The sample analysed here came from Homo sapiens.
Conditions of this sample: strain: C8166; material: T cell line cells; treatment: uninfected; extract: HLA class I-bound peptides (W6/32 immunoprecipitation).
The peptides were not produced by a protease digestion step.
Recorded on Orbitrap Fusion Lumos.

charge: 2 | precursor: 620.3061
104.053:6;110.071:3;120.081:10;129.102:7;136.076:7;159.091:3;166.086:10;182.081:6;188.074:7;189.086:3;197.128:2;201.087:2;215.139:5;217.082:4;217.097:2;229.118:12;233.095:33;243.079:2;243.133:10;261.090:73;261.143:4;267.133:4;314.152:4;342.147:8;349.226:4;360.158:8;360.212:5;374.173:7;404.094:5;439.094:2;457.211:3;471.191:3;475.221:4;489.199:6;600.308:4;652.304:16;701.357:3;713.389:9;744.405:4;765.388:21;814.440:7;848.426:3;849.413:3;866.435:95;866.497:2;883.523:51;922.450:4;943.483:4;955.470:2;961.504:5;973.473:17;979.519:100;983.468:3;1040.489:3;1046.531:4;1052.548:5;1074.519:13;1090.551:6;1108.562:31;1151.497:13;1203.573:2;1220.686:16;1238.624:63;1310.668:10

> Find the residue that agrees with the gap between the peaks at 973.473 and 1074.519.
Between the peaks lies a gap of 101.046, matching threonine (T), for which the residue mass is 101.048.

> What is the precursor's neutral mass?
Taking the proton mass 1.00728 off the m/z and then multiplying by 2 gives 1238.598 Da.

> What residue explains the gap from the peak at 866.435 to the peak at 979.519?
The spacing comes out at 113.084. That corresponds to leucine or isoleucine (L/I), residue mass 113.084.

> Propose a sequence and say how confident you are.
{"MEITIRNDTF": "99%"}

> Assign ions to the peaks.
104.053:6 imm. M;110.071:3 unknown;120.081:10 imm. F;129.102:7 unknown;136.076:7 unknown;159.091:3 unknown;166.086:10 y1;182.081:6 unknown;188.074:7 unknown;189.086:3 DT-CO internal;197.128:2 IT-H2O internal;201.087:2 unknown;215.139:5 IT internal;217.082:4 DT internal;217.097:2 unknown;229.118:12 unknown;233.095:33 a2;243.079:2 b2-H2O;243.133:10 EI internal;261.090:73 b2;261.143:4 unknown;267.133:4 y2;314.152:4 unknown;342.147:8 unknown;349.226:4 unknown;360.158:8 unknown;360.212:5 unknown;374.173:7 b3;404.094:5 unknown;439.094:2 unknown;457.211:3 b4-H2O;471.191:3 unknown;475.221:4 b4;489.199:6 unknown;600.308:4 unknown;652.304:16 y5;701.357:3 unknown;713.389:9 unknown;744.405:4 b6;765.388:21 y6;814.440:7 unknown;848.426:3 y7-H2O;849.413:3 y7-NH3;866.435:95 y7;866.497:2 unknown;883.523:51 unknown;922.450:4 unknown;943.483:4 unknown;955.470:2 b8-H2O;961.504:5 y8-H2O;973.473:17 b8;979.519:100 y8;983.468:3 unknown;1040.489:3 unknown;1046.531:4 a9;1052.548:5 unknown;1074.519:13 b9;1090.551:6 y9-H2O;1108.562:31 y9;1151.497:13 unknown;1203.573:2 unknown;1220.686:16 unknown;1238.624:63 unknown;1310.668:10 unknown

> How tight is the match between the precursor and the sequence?
By calculation the m/z is 620.3055, which means an error of +0.9 ppm.